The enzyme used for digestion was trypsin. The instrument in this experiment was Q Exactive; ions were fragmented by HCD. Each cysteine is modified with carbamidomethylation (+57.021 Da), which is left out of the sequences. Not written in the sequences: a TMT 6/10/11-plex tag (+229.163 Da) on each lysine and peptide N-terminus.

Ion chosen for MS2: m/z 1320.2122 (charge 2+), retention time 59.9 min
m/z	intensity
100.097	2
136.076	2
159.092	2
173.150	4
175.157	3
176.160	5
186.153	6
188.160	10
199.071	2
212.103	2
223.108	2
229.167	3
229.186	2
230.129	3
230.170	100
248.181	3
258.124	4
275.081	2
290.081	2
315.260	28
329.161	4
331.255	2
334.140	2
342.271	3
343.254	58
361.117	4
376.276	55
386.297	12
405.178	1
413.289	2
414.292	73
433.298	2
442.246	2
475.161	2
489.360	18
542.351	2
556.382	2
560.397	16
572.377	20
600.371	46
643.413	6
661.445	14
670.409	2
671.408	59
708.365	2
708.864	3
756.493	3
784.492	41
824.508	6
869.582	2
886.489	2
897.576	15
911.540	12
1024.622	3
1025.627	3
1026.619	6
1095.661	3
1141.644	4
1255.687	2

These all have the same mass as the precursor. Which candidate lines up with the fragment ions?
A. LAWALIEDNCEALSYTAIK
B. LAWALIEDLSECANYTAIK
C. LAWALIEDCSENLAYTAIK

Choice A, LAWALIEDNCEALSYTAIK. Count of matched b and y ions: 17 for A, 13 for B and 13 for C.

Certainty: 99%
Ions assigned:
136.08  imm(Y)
159.09  imm(W)
230.13  internal AW-CO
230.17  intact tag
258.12  internal AW
275.08  internal NC
290.08  internal CE
315.26  a1
329.16  internal AWA
343.25  b1
361.12  internal CEA
376.28  y1
386.30  a2
414.29  b2
442.25  internal AWAL
475.16  internal NCEA
489.36  y2
560.40  y3
572.38  a3
600.37  b3
643.41  a4
661.45  y4
671.41  b4
756.49  a5
784.49  b5
824.51  y5
869.58  a6
897.58  b6
911.54  y6
1024.62  y7
1025.63  y7 M+1
1026.62  b7
1095.66  y8
1141.64  b8
1255.69  b9